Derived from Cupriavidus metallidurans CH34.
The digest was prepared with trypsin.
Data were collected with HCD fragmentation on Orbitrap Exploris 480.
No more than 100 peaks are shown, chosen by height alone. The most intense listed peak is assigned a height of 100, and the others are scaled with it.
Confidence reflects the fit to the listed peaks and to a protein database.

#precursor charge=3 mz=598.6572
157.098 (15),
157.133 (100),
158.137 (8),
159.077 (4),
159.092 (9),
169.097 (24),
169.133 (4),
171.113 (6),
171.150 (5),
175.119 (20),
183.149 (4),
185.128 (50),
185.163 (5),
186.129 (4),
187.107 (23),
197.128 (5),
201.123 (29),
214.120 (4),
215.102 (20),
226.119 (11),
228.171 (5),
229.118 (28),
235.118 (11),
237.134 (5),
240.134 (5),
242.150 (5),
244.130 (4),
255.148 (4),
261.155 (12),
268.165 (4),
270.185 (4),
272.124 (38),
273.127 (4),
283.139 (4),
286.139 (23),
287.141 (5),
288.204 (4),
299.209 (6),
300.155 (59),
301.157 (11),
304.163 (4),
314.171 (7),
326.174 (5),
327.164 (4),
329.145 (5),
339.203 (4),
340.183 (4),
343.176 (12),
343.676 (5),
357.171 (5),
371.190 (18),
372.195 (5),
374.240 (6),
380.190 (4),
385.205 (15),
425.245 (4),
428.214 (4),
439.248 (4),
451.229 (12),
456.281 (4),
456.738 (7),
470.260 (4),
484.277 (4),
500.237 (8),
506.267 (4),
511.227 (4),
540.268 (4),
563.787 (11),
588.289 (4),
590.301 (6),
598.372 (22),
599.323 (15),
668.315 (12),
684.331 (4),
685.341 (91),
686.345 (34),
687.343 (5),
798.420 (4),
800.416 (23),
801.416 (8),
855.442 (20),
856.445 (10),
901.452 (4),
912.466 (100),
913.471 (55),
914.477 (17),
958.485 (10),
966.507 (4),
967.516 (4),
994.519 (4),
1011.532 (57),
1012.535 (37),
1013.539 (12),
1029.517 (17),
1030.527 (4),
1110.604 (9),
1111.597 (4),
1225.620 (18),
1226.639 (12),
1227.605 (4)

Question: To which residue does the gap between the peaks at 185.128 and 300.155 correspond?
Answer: For a gap of 115.027, the match is aspartate (D), with residue mass 115.027.

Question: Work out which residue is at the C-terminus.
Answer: R (arginine).

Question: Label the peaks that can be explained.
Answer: 175.119 y1+ +R; 304.163 y2+ +E; 451.229 y3+ +F; 226.119 y3++; 588.289 y4+ +H; 685.341 y5+ +P; 343.176 y5++; 798.420 y6+ +I; 855.442 y7+ +G; 912.466 y8+ +G; 456.738 y8++; 1011.532 y9+ +V; 506.267 y9++; 1110.604 y10+ +V; 1225.620 y11+ +D; 185.128 b2+ +AL; 300.155 b3+ +D; 470.260 b5+ +LG; 668.315 y5-NH3+; 994.519 y9-NH3+; 157.133 a2+; 157.098 GV internal; 171.113 LG internal; 187.107 VD-CO internal; 201.123 LD-CO internal; 214.120 VGG internal; 215.102 VD internal; 229.118 LD internal; 235.118 PH internal; 268.165 GIP internal; 272.124 GVD internal; 286.139 DLG internal; 314.171 VDV internal; 371.190 GVDV internal; 385.205 DLGV internal; 511.227 PHFE internal; 158.137 a2+ isotope; 186.129 b2+ isotope; 273.127 GVD internal isotope; 287.141 DLG internal isotope; 301.157 b3+ isotope; 343.676 y5++ isotope; 372.195 GVDV internal isotope; 686.345 y5+ isotope; 687.343 y5+ 2nd isotope; 856.445 y7+ isotope; 913.471 y8+ isotope; 914.477 y8+ 2nd isotope; 1012.535 y9+ isotope; 1013.539 y9+ 2nd isotope

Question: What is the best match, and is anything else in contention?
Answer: ALDLGVDVVGGIPHFER
Confidence: 0.99